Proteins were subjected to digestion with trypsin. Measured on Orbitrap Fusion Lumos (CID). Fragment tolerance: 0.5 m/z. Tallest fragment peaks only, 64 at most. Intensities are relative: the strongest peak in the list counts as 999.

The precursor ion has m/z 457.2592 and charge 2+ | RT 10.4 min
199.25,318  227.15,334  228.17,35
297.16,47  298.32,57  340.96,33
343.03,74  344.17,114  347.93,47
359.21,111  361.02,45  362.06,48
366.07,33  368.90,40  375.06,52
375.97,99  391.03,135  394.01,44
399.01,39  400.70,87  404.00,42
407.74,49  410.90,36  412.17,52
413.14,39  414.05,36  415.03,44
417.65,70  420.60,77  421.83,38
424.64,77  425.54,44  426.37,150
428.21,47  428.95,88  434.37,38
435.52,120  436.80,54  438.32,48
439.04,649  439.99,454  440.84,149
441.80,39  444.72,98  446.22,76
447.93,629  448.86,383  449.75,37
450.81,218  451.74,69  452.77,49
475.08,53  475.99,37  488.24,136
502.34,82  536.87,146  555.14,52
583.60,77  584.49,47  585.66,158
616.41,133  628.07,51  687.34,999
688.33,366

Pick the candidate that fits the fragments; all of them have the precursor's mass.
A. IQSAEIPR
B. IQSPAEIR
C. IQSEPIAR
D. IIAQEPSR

Option D, IIAQEPSR. The b and y ion matches total 2 for A, 5 for B, 5 for C and 10 for D.

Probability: 98%
Ion assignments: 359.21 = y3, 488.24 = y4, 616.41 = y5, 687.34 = y6, 344.17 = y6^2, 400.70 = y7^2, 227.15 = b2, 298.32 = b3, 426.37 = b4, 199.25 = a2, 447.93 = p-H2O^2, 688.33 = y6+i